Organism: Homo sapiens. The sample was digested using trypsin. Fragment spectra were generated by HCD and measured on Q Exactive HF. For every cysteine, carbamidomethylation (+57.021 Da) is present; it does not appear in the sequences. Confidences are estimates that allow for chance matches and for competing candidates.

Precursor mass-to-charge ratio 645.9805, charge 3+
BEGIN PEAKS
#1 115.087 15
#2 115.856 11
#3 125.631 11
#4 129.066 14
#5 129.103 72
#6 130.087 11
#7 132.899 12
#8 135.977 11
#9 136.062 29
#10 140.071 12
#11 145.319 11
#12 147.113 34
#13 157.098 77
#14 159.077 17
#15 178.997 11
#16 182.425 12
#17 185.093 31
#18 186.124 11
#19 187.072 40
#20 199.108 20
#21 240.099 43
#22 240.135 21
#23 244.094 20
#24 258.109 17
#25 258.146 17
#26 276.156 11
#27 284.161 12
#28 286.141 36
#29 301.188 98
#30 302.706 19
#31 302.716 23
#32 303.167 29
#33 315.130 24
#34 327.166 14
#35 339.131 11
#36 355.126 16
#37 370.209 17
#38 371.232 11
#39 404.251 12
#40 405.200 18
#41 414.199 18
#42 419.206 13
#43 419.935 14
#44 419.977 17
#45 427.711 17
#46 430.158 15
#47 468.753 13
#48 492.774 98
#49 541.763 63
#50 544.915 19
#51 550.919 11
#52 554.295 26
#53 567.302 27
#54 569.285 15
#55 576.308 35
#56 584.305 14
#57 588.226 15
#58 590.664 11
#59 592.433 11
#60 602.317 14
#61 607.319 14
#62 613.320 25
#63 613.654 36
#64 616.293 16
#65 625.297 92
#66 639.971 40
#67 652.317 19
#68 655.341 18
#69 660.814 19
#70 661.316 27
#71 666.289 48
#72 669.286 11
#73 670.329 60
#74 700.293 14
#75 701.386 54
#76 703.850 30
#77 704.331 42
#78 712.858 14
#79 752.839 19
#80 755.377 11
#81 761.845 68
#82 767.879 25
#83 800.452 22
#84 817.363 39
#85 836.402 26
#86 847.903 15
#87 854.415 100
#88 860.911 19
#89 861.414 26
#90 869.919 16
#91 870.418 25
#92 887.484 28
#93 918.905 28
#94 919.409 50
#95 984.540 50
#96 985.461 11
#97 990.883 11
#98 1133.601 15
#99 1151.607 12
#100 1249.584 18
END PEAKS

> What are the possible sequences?
AGGGRPSSPSPSVVS[Phospho]EKEK 99%

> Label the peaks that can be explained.
854.415: b10; 492.774: y9-H3PO4++; 625.297: y11-NH3++; 129.103: y1-H2O; 541.763: y9++; 670.329: b8; 701.386: y6-H3PO4; 984.540: y9-H3PO4; 639.971: precursor-H2O+++; 613.654: precursor-H3PO4+++ 13C; 147.113: y1; 887.484: y8-H3PO4; 836.402: b10-H2O; 613.320: precursor-H3PO4+++; 800.452: y7-H3PO4; 652.317: b8-H2O; 1249.584: y11-NH3; 258.146: y2-H2O; 427.711: b10++; 569.285: b13++; 129.066: b2; 700.293: y5; 602.317: y5-H3PO4; 284.161: internal PSV; 404.251: y3; 276.156: y2; 985.461: y8; 130.087: y1-NH3

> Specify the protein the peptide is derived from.
Calcium-dependent secretion activator 1 (CADPS, Q9ULU8), residues 84 to 102.

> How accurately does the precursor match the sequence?
Calculated m/z 645.9772 implies an error of +5.0 ppm.

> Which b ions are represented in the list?
b2, b8, b10 and b13.

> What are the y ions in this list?
y1, y2, y3, y5, y8 and y9.